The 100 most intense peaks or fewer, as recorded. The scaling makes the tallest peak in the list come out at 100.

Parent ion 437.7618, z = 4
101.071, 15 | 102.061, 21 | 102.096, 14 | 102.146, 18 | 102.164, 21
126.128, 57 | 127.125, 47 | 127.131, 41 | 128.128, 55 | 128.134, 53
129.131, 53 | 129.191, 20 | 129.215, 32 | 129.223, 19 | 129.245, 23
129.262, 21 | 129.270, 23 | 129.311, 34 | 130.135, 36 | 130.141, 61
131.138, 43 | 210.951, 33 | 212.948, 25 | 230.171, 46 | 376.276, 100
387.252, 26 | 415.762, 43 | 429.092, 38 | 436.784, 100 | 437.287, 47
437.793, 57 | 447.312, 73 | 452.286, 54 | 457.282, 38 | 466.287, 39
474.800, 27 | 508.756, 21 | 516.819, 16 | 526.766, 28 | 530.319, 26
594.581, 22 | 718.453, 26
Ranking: {"[TMT6plex]-K[TMT6plex]GEGTQNQAK[TMT6plex]": 0.99}
Calculated monoisotopic mass: 1747.0197 Da; Matched intensity: 54%; Cleavages seen: 6 of 9; Source protein: Ribosome-binding protein 1 (Rrbp1, F1M853); Species: Rattus norvegicus; Precursor neutral mass: 1747.018 Da; Residues whose order the peaks leave open: K1-E3, N7-Q8
What each peak is:
m/z 101.071: immonium Q
m/z 126.128: reporter ion
m/z 127.125: reporter ion
m/z 127.131: reporter ion
m/z 128.128: reporter ion
m/z 128.134: reporter ion
m/z 129.131: reporter ion
m/z 130.135: reporter ion
m/z 130.141: reporter ion
m/z 131.138: reporter ion
m/z 230.171: tag ion
m/z 376.276: y1
m/z 387.252: b3^2+
m/z 415.762: b4^2+
m/z 447.312: y2
m/z 457.282: b5-H2O^2+
m/z 466.287: b5^2+
m/z 530.319: b6^2+

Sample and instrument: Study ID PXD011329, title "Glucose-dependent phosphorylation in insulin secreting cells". Sampled organism(s): Rattus norvegicus. The study asks how glucose stimulation changes protein phosphorylation and kinase activity over time in insulin-secreting rat beta-cells. INS-1E cells were exposed to high glucose (16.7 mM) or kept at low glucose (2.5 mM) for 5, 30 and 60 min. Samples were TMT10plex-multiplexed, so each run holds several conditions, and both phospho-enriched and non-enriched fractions were analysed. The sample: strain: INS-1E; material: cell lysate; medium: Krebs-Ringer bicarbonate HEPES buffer; multiplexed conditions: high glucose 16.7 mM and low glucose 2.5 mM at 5, 30 and 60 min. The digest was prepared with trypsin. The data come from LTQ Orbitrap Elite.